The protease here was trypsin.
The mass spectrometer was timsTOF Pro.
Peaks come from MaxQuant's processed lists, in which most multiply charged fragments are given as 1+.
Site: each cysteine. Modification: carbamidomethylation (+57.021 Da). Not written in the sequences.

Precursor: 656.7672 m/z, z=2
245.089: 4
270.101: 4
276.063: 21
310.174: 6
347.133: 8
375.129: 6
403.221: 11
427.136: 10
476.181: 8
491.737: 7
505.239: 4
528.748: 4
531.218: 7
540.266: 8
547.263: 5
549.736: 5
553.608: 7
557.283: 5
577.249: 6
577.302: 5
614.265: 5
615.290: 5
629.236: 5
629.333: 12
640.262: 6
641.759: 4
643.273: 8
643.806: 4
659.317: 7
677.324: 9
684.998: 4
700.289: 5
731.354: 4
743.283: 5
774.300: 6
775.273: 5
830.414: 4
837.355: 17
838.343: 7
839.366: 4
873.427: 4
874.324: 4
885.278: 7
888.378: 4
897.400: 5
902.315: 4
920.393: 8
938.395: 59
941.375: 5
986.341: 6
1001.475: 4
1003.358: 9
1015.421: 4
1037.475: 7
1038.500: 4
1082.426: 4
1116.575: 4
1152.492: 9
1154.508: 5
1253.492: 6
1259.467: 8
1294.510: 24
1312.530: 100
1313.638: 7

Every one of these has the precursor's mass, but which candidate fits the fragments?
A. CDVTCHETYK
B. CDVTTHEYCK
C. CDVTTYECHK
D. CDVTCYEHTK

Answer: A

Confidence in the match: very high, 99%
Matched peaks:
ion	m/z
b2	276.063
y2	310.174
a3	347.133
b3	375.129
int(CHE)	427.136
b4	476.181
int(HETY)	531.218
y4	540.266
y5-18	659.317
y5	677.324
y6	837.355
b7	902.315
y7-18	920.393
y7	938.395
b8	1003.358
y8	1037.475
y9	1152.492
p	1312.530